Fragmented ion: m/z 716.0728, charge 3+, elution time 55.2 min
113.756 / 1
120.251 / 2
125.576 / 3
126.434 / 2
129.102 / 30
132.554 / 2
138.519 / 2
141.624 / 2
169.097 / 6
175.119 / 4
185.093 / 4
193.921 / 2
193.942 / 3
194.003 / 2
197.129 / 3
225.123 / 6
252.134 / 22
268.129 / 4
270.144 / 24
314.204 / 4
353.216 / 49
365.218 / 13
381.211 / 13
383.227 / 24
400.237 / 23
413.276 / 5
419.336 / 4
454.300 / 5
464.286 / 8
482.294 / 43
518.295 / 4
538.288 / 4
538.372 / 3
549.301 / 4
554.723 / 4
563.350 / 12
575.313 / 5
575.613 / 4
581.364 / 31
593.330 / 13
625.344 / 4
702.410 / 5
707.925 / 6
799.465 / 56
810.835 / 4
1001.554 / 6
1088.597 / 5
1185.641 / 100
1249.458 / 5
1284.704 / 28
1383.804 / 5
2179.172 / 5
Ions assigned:
175.119,y1
518.295,y4
702.410,y6
799.465,y7
400.237,y7 2+
1001.554,y9
1088.597,y10
1185.641,y11
593.330,y11 2+
1284.704,y12
1383.804,y13
225.123,b2
381.211,b4
549.301,b6
197.129,a2
353.216,a4
169.097,PA internal
185.093,PS internal
252.134,PAT-H2O internal
270.144,PAT internal
314.204,TIV internal
383.227,PATI internal
413.276,TIVV internal
482.294,PATIV internal
581.364,PATIVV internal
What it could be:
1. [Gln->pyro-Glu]-QLGVPATIVVPSTTPALTIER: high, 99%
PTMs: cyclisation to pyroglutamate on the N-terminus | Chemical formula: C97H164N24O30 | Monoisotopic mass: 2145.2045 Da | Mass error: -3.7 ppm | Matched intensity: 78% | Species: Homo sapiens | Order not shown by the fragments: Q1-L2, G3-V4, P5-A6, T7-I8, A16-L17, T18-E20

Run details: The sample was obtained from Homo sapiens. The proteins underwent trypsin digestion. MS/MS fragmentation: HCD.